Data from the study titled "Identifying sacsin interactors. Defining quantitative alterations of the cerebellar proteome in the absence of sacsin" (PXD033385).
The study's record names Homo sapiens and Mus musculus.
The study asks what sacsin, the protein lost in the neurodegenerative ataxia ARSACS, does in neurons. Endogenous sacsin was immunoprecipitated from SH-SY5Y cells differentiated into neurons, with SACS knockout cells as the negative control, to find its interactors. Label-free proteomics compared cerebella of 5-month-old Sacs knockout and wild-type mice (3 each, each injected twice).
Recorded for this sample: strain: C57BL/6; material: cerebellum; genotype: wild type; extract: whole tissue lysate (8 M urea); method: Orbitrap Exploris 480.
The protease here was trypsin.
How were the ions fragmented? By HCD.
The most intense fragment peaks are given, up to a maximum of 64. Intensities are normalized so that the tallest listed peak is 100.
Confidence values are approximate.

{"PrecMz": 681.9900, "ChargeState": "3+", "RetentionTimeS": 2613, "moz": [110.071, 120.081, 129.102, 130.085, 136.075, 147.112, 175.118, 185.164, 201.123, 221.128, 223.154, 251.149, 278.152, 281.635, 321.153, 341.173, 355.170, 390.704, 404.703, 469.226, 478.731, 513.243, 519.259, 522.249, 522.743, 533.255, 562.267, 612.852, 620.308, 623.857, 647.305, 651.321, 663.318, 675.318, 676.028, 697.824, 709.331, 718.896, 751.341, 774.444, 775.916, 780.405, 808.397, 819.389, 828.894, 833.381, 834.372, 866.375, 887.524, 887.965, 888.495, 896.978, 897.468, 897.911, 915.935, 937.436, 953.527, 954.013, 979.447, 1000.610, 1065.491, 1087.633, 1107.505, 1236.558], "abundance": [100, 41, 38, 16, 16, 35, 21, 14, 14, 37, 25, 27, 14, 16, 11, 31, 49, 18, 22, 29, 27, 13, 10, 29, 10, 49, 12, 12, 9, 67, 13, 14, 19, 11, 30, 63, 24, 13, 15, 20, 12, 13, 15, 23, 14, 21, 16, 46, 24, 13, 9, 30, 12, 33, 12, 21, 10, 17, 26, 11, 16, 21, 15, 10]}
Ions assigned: imm. H at 110.071, imm. F at 120.081, y1-H2O at 129.102, y1-NH3 at 130.085, y1 at 147.112, y2 at 278.152, b4^2 at 281.635, b5^2 at 355.170, b6^2 at 404.703, b7^2 at 469.226, b8^2 at 533.255, b4 at 562.267, y5 at 620.308, b10^2 at 647.305, b5 at 709.331, y6 at 751.341, a6 at 780.405, b6 at 808.397, b13^2 at 834.372, y7 at 866.375, b7 at 937.436, y8 at 979.447, b8 at 1065.491, y9 at 1107.505, y10 at 1236.558
Proposed sequence: HRHMFVEQIDMDQVMK
Confidence: 99%
Modified residues: none
Monoisotopic mass: 2042.9489 Da
Precursor mass error: -0.3 ppm
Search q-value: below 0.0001
Protein's organism: Mus musculus
Neutral mass: 2042.948 Da
Residues whose order the peaks leave open: H1-M4, D12-Q13